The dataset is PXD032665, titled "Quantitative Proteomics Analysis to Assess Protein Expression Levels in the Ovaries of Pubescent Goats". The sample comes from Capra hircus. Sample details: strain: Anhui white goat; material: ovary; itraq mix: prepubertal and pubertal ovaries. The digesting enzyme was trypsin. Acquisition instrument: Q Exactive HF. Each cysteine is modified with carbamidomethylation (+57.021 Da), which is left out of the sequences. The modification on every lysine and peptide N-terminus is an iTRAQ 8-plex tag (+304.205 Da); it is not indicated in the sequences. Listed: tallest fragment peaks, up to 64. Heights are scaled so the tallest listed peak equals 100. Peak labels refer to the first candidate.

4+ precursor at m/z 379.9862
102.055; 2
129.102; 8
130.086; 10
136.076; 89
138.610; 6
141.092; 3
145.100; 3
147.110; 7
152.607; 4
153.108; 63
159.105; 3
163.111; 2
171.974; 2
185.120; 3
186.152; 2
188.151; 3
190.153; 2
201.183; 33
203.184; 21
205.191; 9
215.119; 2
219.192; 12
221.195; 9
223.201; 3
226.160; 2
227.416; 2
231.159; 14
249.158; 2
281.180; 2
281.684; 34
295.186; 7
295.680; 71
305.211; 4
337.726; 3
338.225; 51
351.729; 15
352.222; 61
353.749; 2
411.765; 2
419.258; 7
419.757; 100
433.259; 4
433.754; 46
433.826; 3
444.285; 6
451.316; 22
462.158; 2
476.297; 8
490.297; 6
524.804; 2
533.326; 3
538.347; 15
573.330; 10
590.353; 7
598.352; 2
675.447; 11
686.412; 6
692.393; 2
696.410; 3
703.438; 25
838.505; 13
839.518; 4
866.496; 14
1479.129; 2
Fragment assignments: 451.316 y1 +K, 226.160 y1^2+, 538.347 y2 +S, 231.159 b1^2+ +R, 590.353 b2 +E, 295.680 b2^2+, 703.438 b3 +L, 352.222 b3^2+, 866.496 b4 +Y, 433.754 b4^2+, 490.297 b5^2+ +L, 573.330 b2-17, 686.412 b3-17, 524.804 b6-18^2+, 675.447 a3, 838.505 a4, 102.055 immonium E, 136.076 immonium Y, 305.211 tag ion
Best candidate: RELYLSK
How sure: firm
Modified residues: only the fixed ones | Chemical formula: C55[13C]14H117N17[15N]2O18 | Monoisotopic mass: 1515.9234 Da | Error: -5.1 ppm | Share of listed intensity explained: 47%